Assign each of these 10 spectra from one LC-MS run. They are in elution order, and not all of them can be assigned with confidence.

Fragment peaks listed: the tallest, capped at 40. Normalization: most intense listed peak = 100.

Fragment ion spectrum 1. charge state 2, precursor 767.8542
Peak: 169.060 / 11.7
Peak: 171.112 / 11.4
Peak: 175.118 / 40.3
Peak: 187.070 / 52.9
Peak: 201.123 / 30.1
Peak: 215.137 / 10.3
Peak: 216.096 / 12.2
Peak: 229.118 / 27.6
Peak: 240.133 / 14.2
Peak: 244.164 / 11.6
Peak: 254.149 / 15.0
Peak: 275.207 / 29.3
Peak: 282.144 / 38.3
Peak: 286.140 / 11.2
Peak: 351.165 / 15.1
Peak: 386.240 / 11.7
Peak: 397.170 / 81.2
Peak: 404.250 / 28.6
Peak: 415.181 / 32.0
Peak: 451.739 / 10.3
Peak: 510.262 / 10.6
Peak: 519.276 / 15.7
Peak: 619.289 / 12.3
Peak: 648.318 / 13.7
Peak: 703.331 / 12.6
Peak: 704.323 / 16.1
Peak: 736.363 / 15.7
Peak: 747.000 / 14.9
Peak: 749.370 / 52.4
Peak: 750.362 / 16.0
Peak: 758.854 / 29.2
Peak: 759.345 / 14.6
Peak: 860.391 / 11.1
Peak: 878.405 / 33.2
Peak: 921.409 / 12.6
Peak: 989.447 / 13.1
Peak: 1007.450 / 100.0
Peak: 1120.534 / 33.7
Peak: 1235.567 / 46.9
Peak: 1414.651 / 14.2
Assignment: unknown

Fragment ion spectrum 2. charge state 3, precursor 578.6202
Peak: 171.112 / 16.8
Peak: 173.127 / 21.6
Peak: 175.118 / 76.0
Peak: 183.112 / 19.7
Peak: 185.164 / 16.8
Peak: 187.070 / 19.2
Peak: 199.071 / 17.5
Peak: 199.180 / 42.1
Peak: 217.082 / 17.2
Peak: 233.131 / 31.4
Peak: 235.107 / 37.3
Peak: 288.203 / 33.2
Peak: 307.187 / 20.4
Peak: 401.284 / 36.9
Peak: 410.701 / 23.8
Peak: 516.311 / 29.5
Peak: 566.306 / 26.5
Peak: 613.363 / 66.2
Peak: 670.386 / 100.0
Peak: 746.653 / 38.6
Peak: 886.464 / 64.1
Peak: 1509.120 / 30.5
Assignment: NEGRDYLSQ(deam)GPDILR
Reliability: likely, 70%
Lower-ranked matches: N(deam)EGRDYLSQGPDILR [unlikely, 20%]
Matched peaks for the leading candidate:
Peak: 171.112 / 16.8 (none)
Peak: 173.127 / 21.6 (none)
Peak: 175.118 / 76.0 (y1+)
Peak: 183.112 / 19.7 (none)
Peak: 185.164 / 16.8 (none)
Peak: 187.070 / 19.2 (EG internal)
Peak: 199.071 / 17.5 (SQ(deam)-H2O internal)
Peak: 199.180 / 42.1 (none)
Peak: 217.082 / 17.2 (SQ(deam) internal)
Peak: 233.131 / 31.4 (none)
Peak: 235.107 / 37.3 (none)
Peak: 288.203 / 33.2 (y2+)
Peak: 307.187 / 20.4 (y5++)
Peak: 401.284 / 36.9 (y3+)
Peak: 410.701 / 23.8 (none)
Peak: 516.311 / 29.5 (y4+)
Peak: 566.306 / 26.5 (none)
Peak: 613.363 / 66.2 (y5+)
Peak: 670.386 / 100.0 (y6+)
Peak: 746.653 / 38.6 (none)
Peak: 886.464 / 64.1 (y8+)
Peak: 1509.120 / 30.5 (none)

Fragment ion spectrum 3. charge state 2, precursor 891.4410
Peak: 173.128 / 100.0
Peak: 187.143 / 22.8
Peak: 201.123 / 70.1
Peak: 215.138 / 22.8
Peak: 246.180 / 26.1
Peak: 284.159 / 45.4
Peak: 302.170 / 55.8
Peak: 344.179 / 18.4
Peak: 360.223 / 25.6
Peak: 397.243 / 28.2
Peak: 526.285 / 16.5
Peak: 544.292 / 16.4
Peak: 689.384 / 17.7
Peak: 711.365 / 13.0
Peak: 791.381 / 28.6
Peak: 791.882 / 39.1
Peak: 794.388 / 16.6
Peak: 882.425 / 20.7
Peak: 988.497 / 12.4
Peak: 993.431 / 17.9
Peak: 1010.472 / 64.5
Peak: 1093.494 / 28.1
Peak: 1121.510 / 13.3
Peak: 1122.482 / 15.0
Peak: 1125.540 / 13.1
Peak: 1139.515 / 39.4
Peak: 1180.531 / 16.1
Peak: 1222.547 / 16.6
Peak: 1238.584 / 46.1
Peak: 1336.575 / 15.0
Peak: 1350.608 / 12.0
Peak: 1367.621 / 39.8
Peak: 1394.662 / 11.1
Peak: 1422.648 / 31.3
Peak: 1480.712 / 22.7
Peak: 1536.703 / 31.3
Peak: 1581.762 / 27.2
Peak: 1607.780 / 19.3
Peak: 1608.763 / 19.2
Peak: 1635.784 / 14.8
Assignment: TVTLEVEPSDSIENVK + a sodium ion in place of a proton (+21.982 Da) (site open)
Reliability: probable, 90%
Lower-ranked matches: n/a
Matched peaks:
Peak: 173.128 / 100.0 (a2+)
Peak: 187.143 / 22.8 (TL-CO internal)
Peak: 201.123 / 70.1 (b2+)
Peak: 215.138 / 22.8 (TL internal)
Peak: 246.180 / 26.1 (y2+)
Peak: 284.159 / 45.4 (b3-H2O+)
Peak: 302.170 / 55.8 (b3+)
Peak: 344.179 / 18.4 (TLE internal)
Peak: 360.223 / 25.6 (y3+)
Peak: 397.243 / 28.2 (b4-H2O+)
Peak: 526.285 / 16.5 (b5-H2O+)
Peak: 544.292 / 16.4 (b5+)
Peak: 689.384 / 17.7 (y6+)
Peak: 711.365 / 13.0 (none)
Peak: 791.381 / 28.6 (y14++)
Peak: 791.882 / 39.1 (y14++ iso1)
Peak: 794.388 / 16.6 (b7+)
Peak: 882.425 / 20.7 (none)
Peak: 988.497 / 12.4 (y9+)
Peak: 993.431 / 17.9 (none)
Peak: 1010.472 / 64.5 (none)
Peak: 1093.494 / 28.1 (b10+)
Peak: 1121.510 / 13.3 (y10-H2O+)
Peak: 1122.482 / 15.0 (y10-NH3+)
Peak: 1125.540 / 13.1 (none)
Peak: 1139.515 / 39.4 (y10+)
Peak: 1180.531 / 16.1 (b11+)
Peak: 1222.547 / 16.6 (none)
Peak: 1238.584 / 46.1 (y11+)
Peak: 1336.575 / 15.0 (none)
Peak: 1350.608 / 12.0 (y12-NH3+)
Peak: 1367.621 / 39.8 (y12+)
Peak: 1394.662 / 11.1 (a13+)
Peak: 1422.648 / 31.3 (b13+)
Peak: 1480.712 / 22.7 (y13+)
Peak: 1536.703 / 31.3 (b14+)
Peak: 1581.762 / 27.2 (y14+)
Peak: 1607.780 / 19.3 (none)
Peak: 1608.763 / 19.2 (none)
Peak: 1635.784 / 14.8 (none)

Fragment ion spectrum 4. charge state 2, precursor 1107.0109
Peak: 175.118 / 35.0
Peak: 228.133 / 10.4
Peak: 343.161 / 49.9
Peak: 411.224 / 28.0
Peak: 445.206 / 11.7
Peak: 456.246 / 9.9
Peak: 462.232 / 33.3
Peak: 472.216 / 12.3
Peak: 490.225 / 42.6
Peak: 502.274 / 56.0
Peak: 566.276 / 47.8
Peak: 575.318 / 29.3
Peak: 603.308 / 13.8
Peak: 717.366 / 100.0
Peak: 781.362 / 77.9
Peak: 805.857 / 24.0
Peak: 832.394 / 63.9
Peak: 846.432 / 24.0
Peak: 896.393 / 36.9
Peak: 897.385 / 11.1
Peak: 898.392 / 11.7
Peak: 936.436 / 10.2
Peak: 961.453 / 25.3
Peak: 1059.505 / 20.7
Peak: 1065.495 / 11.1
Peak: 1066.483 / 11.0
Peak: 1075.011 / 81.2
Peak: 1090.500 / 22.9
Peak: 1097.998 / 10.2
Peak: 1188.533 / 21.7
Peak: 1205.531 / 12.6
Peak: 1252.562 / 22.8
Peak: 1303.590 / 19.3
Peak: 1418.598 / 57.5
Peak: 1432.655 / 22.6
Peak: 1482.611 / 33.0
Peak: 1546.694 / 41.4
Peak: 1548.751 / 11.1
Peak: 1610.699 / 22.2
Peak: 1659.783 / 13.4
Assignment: GGLDFLKDDENIN(deam)SQPFM(ox)R
Reliability: probable, 95%
Lower-ranked matches: n/a
Mass error: -1.5 ppm
Matched peaks:
Peak: 175.118 / 35.0 (y1+)
Peak: 228.133 / 10.4 (b3+)
Peak: 343.161 / 49.9 (b4+)
Peak: 411.224 / 28.0 (none)
Peak: 445.206 / 11.7 (none)
Peak: 456.246 / 9.9 (none)
Peak: 462.232 / 33.3 (a5+)
Peak: 472.216 / 12.3 (b5-H2O+)
Peak: 490.225 / 42.6 (b5+)
Peak: 502.274 / 56.0 (y4-CH4SO+)
Peak: 566.276 / 47.8 (y4+)
Peak: 575.318 / 29.3 (a6+)
Peak: 603.308 / 13.8 (b6+)
Peak: 717.366 / 100.0 (y6-CH4SO+)
Peak: 781.362 / 77.9 (y6+)
Peak: 805.857 / 24.0 (y13++)
Peak: 832.394 / 63.9 (y7-CH4SO+)
Peak: 846.432 / 24.0 (b8+)
Peak: 896.393 / 36.9 (y7+)
Peak: 897.385 / 11.1 (none)
Peak: 898.392 / 11.7 (none)
Peak: 936.436 / 10.2 (none)
Peak: 961.453 / 25.3 (b9+)
Peak: 1059.505 / 20.7 (none)
Peak: 1065.495 / 11.1 (none)
Peak: 1066.483 / 11.0 (none)
Peak: 1075.011 / 81.2 (prec-CH4SO++)
Peak: 1090.500 / 22.9 (b10+)
Peak: 1097.998 / 10.2 (prec-H2O++)
Peak: 1188.533 / 21.7 (none)
Peak: 1205.531 / 12.6 (none)
Peak: 1252.562 / 22.8 (y10+)
Peak: 1303.590 / 19.3 (y11-CH4SO+)
Peak: 1418.598 / 57.5 (none)
Peak: 1432.655 / 22.6 (b13+)
Peak: 1482.611 / 33.0 (y12+)
Peak: 1546.694 / 41.4 (none)
Peak: 1548.751 / 11.1 (none)
Peak: 1610.699 / 22.2 (y13+)
Peak: 1659.783 / 13.4 (y14-CH4SO+)

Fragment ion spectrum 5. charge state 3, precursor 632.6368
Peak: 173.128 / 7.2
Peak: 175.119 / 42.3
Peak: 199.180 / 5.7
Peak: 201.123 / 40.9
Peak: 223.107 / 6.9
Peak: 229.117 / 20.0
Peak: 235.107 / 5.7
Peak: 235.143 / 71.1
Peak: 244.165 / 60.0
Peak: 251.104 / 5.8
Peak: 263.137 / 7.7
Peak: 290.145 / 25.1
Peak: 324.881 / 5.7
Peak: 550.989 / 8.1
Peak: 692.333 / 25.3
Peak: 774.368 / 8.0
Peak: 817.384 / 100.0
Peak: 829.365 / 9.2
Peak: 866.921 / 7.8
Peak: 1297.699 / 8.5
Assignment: YVSYALLSGDSSVLEDR + a sodium ion in place of a proton (+21.982 Da) (site open)
Reliability: unlikely, 35%
Lower-ranked matches: n/a
Matched peaks:
Peak: 173.128 / 7.2 (LS-CO internal)
Peak: 175.119 / 42.3 (y1+)
Peak: 199.180 / 5.7 (none)
Peak: 201.123 / 40.9 (LS internal)
Peak: 223.107 / 6.9 (SY-CO internal)
Peak: 229.117 / 20.0 (none)
Peak: 235.107 / 5.7 (YA internal)
Peak: 235.143 / 71.1 (a2+)
Peak: 244.165 / 60.0 (none)
Peak: 251.104 / 5.8 (SY internal)
Peak: 263.137 / 7.7 (b2+)
Peak: 290.145 / 25.1 (y2+)
Peak: 324.881 / 5.7 (none)
Peak: 550.989 / 8.1 (none)
Peak: 692.333 / 25.3 (y13++)
Peak: 774.368 / 8.0 (none)
Peak: 817.384 / 100.0 (y15++)
Peak: 829.365 / 9.2 (none)
Peak: 866.921 / 7.8 (y16++)
Peak: 1297.699 / 8.5 (none)

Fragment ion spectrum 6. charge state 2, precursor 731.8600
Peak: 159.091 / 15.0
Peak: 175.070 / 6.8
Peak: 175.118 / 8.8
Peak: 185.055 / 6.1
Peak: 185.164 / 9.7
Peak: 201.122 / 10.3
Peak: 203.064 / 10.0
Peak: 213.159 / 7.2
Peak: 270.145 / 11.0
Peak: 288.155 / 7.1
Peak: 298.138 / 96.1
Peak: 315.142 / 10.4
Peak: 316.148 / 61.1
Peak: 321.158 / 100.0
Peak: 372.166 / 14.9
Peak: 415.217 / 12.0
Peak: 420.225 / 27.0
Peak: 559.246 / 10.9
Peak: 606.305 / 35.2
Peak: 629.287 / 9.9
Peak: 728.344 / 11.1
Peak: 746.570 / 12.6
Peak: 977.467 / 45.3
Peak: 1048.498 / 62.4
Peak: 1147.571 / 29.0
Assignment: DSIVAGWQWVC(pam)K
Reliability: likely, 75%
Lower-ranked matches: n/a
Matched peaks:
Peak: 159.091 / 15.0 (imm W)
Peak: 175.070 / 6.8 (a2+)
Peak: 175.118 / 8.8 (none)
Peak: 185.055 / 6.1 (b2-H2O+)
Peak: 185.164 / 9.7 (IV-CO internal)
Peak: 201.122 / 10.3 (SI internal)
Peak: 203.064 / 10.0 (b2+)
Peak: 213.159 / 7.2 (IV internal)
Peak: 270.145 / 11.0 (none)
Peak: 288.155 / 7.1 (a3+)
Peak: 298.138 / 96.1 (b3-H2O+)
Peak: 315.142 / 10.4 (WQ internal)
Peak: 316.148 / 61.1 (b3+)
Peak: 321.158 / 100.0 (y2+)
Peak: 372.166 / 14.9 (GWQ internal)
Peak: 415.217 / 12.0 (b4+)
Peak: 420.225 / 27.0 (y3+)
Peak: 559.246 / 10.9 (none)
Peak: 606.305 / 35.2 (y4+)
Peak: 629.287 / 9.9 (none)
Peak: 728.344 / 11.1 (none)
Peak: 746.570 / 12.6 (none)
Peak: 977.467 / 45.3 (y7+)
Peak: 1048.498 / 62.4 (y8+)
Peak: 1147.571 / 29.0 (y9+)

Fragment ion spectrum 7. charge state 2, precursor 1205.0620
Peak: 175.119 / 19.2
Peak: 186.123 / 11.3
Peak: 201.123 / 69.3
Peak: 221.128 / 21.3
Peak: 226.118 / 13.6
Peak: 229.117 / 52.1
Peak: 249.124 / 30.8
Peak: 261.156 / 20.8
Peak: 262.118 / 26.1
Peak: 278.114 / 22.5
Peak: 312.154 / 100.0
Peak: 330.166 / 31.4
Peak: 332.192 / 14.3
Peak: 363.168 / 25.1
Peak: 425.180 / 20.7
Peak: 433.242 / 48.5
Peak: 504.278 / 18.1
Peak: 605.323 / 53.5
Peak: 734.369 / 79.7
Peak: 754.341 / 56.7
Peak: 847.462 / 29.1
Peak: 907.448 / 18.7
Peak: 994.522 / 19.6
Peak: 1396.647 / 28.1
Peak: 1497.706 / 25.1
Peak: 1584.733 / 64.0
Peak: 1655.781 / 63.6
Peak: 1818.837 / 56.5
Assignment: DITFNYASTDTADFVE(me)TATANK
Reliability: unlikely, 15%
Lower-ranked matches: DITFNYASTD(me)TADFVETATANK [unlikely, 10%]; DITFNYASTDTAD(me)FVETATANK [unlikely, 10%]
Same sequence; the site is what is uncertain.
Matched peaks for the leading candidate:
Peak: 175.119 / 19.2 (none)
Peak: 186.123 / 11.3 (none)
Peak: 201.123 / 69.3 (a2+)
Peak: 221.128 / 21.3 (TF-CO internal)
Peak: 226.118 / 13.6 (none)
Peak: 229.117 / 52.1 (b2+)
Peak: 249.124 / 30.8 (TF internal)
Peak: 261.156 / 20.8 (y2+)
Peak: 262.118 / 26.1 (FN internal)
Peak: 278.114 / 22.5 (NY internal)
Peak: 312.154 / 100.0 (b3-H2O+)
Peak: 330.166 / 31.4 (b3+)
Peak: 332.192 / 14.3 (y3+)
Peak: 363.168 / 25.1 (TFN internal)
Peak: 425.180 / 20.7 (FNY internal)
Peak: 433.242 / 48.5 (y4+)
Peak: 504.278 / 18.1 (y5+)
Peak: 605.323 / 53.5 (y6+)
Peak: 734.369 / 79.7 (none)
Peak: 754.341 / 56.7 (b6+)
Peak: 847.462 / 29.1 (y8+)
Peak: 907.448 / 18.7 (none)
Peak: 994.522 / 19.6 (y9+)
Peak: 1396.647 / 28.1 (y13+)
Peak: 1497.706 / 25.1 (y14+)
Peak: 1584.733 / 64.0 (y15+)
Peak: 1655.781 / 63.6 (y16+)
Peak: 1818.837 / 56.5 (y17+)

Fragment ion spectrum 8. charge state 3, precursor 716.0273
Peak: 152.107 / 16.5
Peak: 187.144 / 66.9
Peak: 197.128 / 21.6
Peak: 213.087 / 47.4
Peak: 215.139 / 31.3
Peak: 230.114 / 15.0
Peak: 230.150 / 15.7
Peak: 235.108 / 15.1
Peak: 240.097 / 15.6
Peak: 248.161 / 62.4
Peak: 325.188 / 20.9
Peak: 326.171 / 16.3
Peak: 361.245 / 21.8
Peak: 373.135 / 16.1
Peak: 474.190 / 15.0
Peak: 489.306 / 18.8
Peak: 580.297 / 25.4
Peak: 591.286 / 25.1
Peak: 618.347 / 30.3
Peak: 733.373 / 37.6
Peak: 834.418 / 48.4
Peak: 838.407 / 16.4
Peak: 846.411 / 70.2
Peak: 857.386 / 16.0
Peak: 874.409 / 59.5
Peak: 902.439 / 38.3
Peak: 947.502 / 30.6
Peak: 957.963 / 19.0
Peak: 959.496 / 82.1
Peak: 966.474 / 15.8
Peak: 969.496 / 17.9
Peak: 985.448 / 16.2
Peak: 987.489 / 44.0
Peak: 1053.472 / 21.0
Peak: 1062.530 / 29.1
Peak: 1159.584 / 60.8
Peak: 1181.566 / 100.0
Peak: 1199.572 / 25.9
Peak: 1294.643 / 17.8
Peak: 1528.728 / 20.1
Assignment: not identified

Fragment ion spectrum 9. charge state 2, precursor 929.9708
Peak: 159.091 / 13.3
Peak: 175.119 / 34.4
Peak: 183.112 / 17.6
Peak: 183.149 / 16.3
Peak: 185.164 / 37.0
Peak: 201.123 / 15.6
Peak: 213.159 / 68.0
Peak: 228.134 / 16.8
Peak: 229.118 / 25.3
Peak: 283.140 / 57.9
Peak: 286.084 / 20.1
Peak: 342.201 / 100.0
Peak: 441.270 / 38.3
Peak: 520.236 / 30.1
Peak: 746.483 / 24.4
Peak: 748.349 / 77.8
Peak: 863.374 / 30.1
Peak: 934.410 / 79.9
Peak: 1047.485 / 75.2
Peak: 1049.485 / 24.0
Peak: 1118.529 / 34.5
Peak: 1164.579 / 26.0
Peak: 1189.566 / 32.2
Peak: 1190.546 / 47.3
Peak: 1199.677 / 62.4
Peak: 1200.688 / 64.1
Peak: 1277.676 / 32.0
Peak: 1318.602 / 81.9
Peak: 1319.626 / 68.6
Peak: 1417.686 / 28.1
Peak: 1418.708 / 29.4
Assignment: LVEVVEAALADIDESER with an M+1 precursor
Reliability: probable, 90%
Lower-ranked matches: n/a
Matched peaks:
Peak: 159.091 / 13.3 (none)
Peak: 175.119 / 34.4 (y1+)
Peak: 183.112 / 17.6 (none)
Peak: 183.149 / 16.3 (none)
Peak: 185.164 / 37.0 (a2+)
Peak: 201.123 / 15.6 (VE-CO internal)
Peak: 213.159 / 68.0 (b2+)
Peak: 228.134 / 16.8 (none)
Peak: 229.118 / 25.3 (VE internal)
Peak: 283.140 / 57.9 (none)
Peak: 286.084 / 20.1 (none)
Peak: 342.201 / 100.0 (b3+)
Peak: 441.270 / 38.3 (b4+)
Peak: 520.236 / 30.1 (y4+)
Peak: 746.483 / 24.4 (none)
Peak: 748.349 / 77.8 (y6+)
Peak: 863.374 / 30.1 (y7+)
Peak: 934.410 / 79.9 (y8+)
Peak: 1047.485 / 75.2 (y9+)
Peak: 1049.485 / 24.0 (none)
Peak: 1118.529 / 34.5 (y10+)
Peak: 1164.579 / 26.0 (none)
Peak: 1189.566 / 32.2 (y11+)
Peak: 1190.546 / 47.3 (none)
Peak: 1199.677 / 62.4 (none)
Peak: 1200.688 / 64.1 (none)
Peak: 1277.676 / 32.0 (none)
Peak: 1318.602 / 81.9 (y12+)
Peak: 1319.626 / 68.6 (none)
Peak: 1417.686 / 28.1 (y13+)
Peak: 1418.708 / 29.4 (none)

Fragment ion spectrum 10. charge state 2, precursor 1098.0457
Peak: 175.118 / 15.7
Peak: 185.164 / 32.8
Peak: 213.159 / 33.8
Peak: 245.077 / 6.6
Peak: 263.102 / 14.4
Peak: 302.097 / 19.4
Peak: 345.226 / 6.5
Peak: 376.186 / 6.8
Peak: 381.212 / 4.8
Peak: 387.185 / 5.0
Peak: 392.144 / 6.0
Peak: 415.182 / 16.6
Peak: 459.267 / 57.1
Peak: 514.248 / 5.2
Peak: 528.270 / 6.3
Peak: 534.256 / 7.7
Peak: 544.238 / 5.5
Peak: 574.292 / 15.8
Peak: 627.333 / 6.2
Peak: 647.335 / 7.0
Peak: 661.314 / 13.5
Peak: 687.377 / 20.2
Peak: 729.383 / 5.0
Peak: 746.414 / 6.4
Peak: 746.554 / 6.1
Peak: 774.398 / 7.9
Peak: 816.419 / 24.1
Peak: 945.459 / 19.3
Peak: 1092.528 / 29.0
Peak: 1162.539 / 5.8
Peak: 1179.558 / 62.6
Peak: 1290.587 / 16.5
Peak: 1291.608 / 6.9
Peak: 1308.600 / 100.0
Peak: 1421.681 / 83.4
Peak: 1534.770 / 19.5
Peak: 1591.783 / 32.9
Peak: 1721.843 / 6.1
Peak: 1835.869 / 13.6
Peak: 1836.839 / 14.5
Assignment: VLFDEGLIESFEELDNGLR
Reliability: likely, 75%
Lower-ranked matches: n/a
Matched peaks:
Peak: 175.118 / 15.7 (y1+)
Peak: 185.164 / 32.8 (a2+)
Peak: 213.159 / 33.8 (b2+)
Peak: 245.077 / 6.6 (DE internal)
Peak: 263.102 / 14.4 (FD internal)
Peak: 302.097 / 19.4 (DEG internal)
Peak: 345.226 / 6.5 (y3+)
Peak: 376.186 / 6.8 (LFD internal)
Peak: 381.212 / 4.8 (none)
Peak: 387.185 / 5.0 (none)
Peak: 392.144 / 6.0 (FDE internal)
Peak: 415.182 / 16.6 (DEGL internal)
Peak: 459.267 / 57.1 (y4+)
Peak: 514.248 / 5.2 (none)
Peak: 528.270 / 6.3 (none)
Peak: 534.256 / 7.7 (none)
Peak: 544.238 / 5.5 (none)
Peak: 574.292 / 15.8 (y5+)
Peak: 627.333 / 6.2 (none)
Peak: 647.335 / 7.0 (none)
Peak: 661.314 / 13.5 (b6+)
Peak: 687.377 / 20.2 (y6+)
Peak: 729.383 / 5.0 (none)
Peak: 746.414 / 6.4 (none)
Peak: 746.554 / 6.1 (none)
Peak: 774.398 / 7.9 (b7+)
Peak: 816.419 / 24.1 (y7+)
Peak: 945.459 / 19.3 (y8+)
Peak: 1092.528 / 29.0 (y9+)
Peak: 1162.539 / 5.8 (y10-NH3+)
Peak: 1179.558 / 62.6 (y10+)
Peak: 1290.587 / 16.5 (y11-H2O+)
Peak: 1291.608 / 6.9 (none)
Peak: 1308.600 / 100.0 (y11+)
Peak: 1421.681 / 83.4 (y12+)
Peak: 1534.770 / 19.5 (y13+)
Peak: 1591.783 / 32.9 (y14+)
Peak: 1721.843 / 6.1 (none)
Peak: 1835.869 / 13.6 (y16+)
Peak: 1836.839 / 14.5 (none)

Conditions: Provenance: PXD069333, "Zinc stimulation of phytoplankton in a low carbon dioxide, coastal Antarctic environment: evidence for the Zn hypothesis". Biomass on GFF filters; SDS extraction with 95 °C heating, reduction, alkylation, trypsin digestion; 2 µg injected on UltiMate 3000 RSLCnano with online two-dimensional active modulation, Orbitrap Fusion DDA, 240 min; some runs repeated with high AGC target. Experimental condition: organism: marine phytoplankton community (marine metagenome); material: seawater particulate biomass on GFF filter; setting: coastal Antarctic surface ocean, shipboard incubation. Digested with trypsin. Instrument of acquisition: Orbitrap Fusion.